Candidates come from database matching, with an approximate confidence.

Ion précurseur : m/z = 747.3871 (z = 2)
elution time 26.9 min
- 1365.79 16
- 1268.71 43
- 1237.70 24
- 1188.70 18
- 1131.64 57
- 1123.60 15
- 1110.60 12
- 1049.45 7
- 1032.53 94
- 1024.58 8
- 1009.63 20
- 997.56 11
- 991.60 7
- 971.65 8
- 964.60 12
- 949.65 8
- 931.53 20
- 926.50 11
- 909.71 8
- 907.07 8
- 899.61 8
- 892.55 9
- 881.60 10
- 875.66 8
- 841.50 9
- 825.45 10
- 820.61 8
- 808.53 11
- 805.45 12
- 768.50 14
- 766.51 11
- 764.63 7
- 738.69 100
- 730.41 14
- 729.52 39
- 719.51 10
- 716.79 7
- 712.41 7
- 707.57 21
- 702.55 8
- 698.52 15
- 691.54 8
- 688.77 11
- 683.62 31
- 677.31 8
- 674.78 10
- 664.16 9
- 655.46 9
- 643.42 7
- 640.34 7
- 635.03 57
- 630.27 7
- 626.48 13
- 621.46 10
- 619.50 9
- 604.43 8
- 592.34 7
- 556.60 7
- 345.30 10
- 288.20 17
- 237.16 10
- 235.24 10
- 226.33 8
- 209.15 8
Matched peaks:
209.15  b2-NH3
226.33  b2
345.30  b3-H2O
604.43  y5-NH3
621.46  y5
635.03  y10++
683.62  y11++
698.52  a6
738.69  precursor-H2O++
768.50  y6
931.53  y7
1032.53  y8
1131.64  y9
1268.71  y10
1365.79  y11
Potential peptides: {"KPHVTYFFNGQR": "99%"}
Modified residues: none | Calculated mass: 1492.7575 Da | Mass error: +1.4 ppm | Share of listed intensity explained: 48% | Bonds covered: 7 of 11 | Neutral mass: 1492.760 Da | Order not fixed by the main ion series: F8-R12

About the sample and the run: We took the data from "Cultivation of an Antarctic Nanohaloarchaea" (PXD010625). Recorded for this sample: run type: fraction series; organism: Candidatus Nanohaloarchaeum antarcticus with Halorubrum lacusprofundi (enrichment co-culture); material: cells (whole cell protein extract); extract: SDS-PAGE gel slice, in-gel trypsin digest; fraction: gel slice 52-95 kDa. The protease here was trypsin. Acquisition instrument: Orbitrap Fusion Lumos. The fragment scans are low resolution (about ±0.5 m/z).